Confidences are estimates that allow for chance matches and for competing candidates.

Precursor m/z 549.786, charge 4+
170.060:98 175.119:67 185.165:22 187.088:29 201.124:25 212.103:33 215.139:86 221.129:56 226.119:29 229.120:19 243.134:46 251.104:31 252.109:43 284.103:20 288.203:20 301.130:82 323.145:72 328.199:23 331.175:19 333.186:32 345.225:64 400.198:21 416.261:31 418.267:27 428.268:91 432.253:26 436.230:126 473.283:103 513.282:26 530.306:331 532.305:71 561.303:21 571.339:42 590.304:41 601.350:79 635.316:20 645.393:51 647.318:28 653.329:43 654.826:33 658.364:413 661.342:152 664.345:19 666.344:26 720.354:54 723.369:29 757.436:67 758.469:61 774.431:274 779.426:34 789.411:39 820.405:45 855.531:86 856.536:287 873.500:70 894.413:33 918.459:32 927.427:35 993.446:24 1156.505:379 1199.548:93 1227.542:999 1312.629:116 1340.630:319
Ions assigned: 175.119 -> y1 | 288.203 -> y2 | 345.225 -> y3 | 416.261 -> y4 | 473.283 -> y5 | 530.306 -> y6 | 658.364 -> y8 | 757.436 -> y9 | 301.130 -> b2 | 400.198 -> b3 | 513.282 -> b4 | 894.413 -> b7 | 1156.505 -> b9 | 1227.542 -> b10 | 1340.630 -> b11 | 720.354 -> b12^2+ | 328.199 -> y3-NH3 | 1199.548 -> a10 | 1312.629 -> a11 | 201.124 -> internal ID-CO | 229.120 -> internal ID
Shortlist:
1) YHVIDHEFDAIVVGAGGAGLR (prob. 99%)
Formula: C99H150N28O29
Taxon: Sordaria macrospora
Precursor neutral mass: 2195.115 Da
Order taken from the database: Y1-H2, D5-E7, F8-D9, G14-A15

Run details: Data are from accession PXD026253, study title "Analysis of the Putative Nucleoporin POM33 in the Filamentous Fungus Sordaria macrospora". This sample is of Sordaria macrospora origin. Conditions of this sample: material: mycelium; medium: biomalt maize medium (BMM), liquid; time: 3 days growth; extract: anti-TagRFP-T pulldown, in-gel tryptic digest. Cleavage enzyme: trypsin. Instrument used: Q Exactive HF. Fragments with a clear isotope pattern were recalculated as singly charged ions.